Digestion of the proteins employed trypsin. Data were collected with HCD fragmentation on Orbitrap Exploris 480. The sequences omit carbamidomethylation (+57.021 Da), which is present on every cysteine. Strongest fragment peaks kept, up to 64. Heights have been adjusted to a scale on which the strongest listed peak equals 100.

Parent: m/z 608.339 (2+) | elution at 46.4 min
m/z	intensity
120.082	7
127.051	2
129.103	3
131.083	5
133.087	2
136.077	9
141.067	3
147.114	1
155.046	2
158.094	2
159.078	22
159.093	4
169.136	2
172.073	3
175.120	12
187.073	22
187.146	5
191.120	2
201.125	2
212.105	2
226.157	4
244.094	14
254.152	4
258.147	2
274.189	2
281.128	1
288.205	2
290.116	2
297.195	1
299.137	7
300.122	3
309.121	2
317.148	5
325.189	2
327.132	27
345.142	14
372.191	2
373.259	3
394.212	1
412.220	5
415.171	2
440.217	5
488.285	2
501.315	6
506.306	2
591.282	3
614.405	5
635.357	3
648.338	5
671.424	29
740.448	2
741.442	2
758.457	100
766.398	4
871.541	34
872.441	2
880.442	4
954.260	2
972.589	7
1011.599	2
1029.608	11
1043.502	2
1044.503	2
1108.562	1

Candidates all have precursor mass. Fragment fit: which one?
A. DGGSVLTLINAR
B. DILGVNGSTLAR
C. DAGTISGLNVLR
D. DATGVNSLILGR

C

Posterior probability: 99%
Marked peaks:
y1+ 175.12
y2+ 288.21
y4+ 501.32
y5+ 614.41
y6+ 671.42
y7+ 758.46
y8+ 871.54
y9+ 972.59
y10+ 1029.61
b2+ 187.07
b3+ 244.09
b4+ 345.14
y1-NH3+ 158.09
y7-H2O+ 740.45
y10-H2O+ 1011.60
y10-H2O++ 506.31
b4-H2O+ 327.13
b5-H2O+ 440.22
a2+ 159.08
a4+ 317.15
int. IS 201.13
int. ISG 258.15
int. SGLN 372.19